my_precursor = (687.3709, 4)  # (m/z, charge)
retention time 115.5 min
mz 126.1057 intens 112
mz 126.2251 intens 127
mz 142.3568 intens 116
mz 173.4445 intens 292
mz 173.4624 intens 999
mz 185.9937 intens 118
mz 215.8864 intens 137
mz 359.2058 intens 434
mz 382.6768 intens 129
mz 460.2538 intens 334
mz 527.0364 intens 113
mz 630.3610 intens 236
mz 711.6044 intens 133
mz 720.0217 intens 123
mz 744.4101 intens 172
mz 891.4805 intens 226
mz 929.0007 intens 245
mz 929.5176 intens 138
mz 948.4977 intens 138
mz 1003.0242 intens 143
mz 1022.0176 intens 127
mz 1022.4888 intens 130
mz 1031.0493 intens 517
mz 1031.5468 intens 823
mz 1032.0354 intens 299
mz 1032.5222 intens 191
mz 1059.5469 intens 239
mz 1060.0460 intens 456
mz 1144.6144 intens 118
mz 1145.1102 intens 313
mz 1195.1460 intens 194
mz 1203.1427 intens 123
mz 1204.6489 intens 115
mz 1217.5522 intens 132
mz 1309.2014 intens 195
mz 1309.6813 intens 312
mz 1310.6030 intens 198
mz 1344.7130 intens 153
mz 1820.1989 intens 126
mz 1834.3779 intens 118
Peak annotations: 359.2058 z3; 460.2538 z4; 630.3610 z6; 744.4101 z8; 891.4805 z9; 929.0007 c16^2; 948.4977 z10; 1031.0493 c18^2; 1031.5468 c18^2 iso1; 1059.5469 c19^2; 1060.0460 c19^2 iso1; 1144.6144 c21^2; 1145.1102 c21^2 iso1; 1195.1460 c22^2; 1309.2014 c24^2
Putative peptide: ILDNLLEGYDNRLRPGFGGAVTEVK
Posterior probability: 0.90
Modifications: none; Monoisotopic mass: 2745.4450 Da; Error: +3.5 ppm; Intensity explained: 50%; Bonds covered: 8 of 24; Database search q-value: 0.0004

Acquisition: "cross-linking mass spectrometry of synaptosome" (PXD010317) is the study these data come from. Taxon: Mus musculus. The sample: run type: fraction series; strain: C57BL/6; material: cerebellum; extract: synaptosome fraction; treatment: DSSO cross-linking; fraction: SCX fraction 17. Digestion: trypsin. Which instrument and fragmentation? LTQ Orbitrap Elite and ETD.